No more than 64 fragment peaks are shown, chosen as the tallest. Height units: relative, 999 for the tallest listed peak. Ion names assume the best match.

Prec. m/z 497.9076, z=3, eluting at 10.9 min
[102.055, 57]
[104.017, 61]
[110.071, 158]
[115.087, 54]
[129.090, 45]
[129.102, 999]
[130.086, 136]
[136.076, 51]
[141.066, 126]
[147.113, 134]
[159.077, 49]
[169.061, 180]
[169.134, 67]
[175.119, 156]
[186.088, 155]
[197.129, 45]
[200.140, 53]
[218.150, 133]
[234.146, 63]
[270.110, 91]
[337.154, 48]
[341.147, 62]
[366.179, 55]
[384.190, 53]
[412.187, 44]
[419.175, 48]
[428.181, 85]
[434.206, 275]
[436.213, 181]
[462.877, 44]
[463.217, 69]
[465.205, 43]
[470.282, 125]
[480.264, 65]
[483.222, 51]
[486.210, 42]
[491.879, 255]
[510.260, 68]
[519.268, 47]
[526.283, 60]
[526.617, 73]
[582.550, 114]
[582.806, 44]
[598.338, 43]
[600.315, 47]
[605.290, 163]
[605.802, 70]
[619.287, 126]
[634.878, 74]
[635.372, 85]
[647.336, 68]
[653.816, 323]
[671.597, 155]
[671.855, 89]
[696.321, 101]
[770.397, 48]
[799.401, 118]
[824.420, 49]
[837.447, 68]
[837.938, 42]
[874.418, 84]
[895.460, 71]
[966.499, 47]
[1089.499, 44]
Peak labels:
* 102.055 = imm E
* 129.102 = y1-H2O
* 130.086 = y1-NH3
* 136.076 = imm Y
* 147.113 = y1
* 169.061 = b2-NH3
* 186.088 = b2
* 200.140 = y2-H2O
* 218.150 = y2
* 270.110 = internal PGD
* 341.147 = internal PGDA
* 412.187 = internal PGDAA
* 436.213 = y13³⁺
* 483.222 = b11-NH3²⁺
* 510.260 = y4
* 519.268 = y10²⁺
* 605.290 = y12²⁺
* 653.816 = y13²⁺
* 696.321 = y6
* 824.420 = y7
* 895.460 = y8
* 966.499 = y9
Interpretation: ANPGDAAAKADYEAK (almost certain, 99%)
Mods: none
Elemental formula: C63H98N18O24
Theoretical neutral mass: 1490.7001 Da
Mass error: +0.6 ppm
Bond coverage: 10 of 14
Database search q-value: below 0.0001
Taxon: Akkermansia muciniphila

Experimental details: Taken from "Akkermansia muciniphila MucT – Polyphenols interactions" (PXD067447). The sample under study is from Akkermansia muciniphila ATCC BAA-835. The sample: strain: MucT (ATCC BAA-835); material: cells; medium: basal medium; treatment: vehicle control; time: 21 h. The digesting enzyme was trypsin. Instrument = Orbitrap Exploris 480; fragmentation = HCD.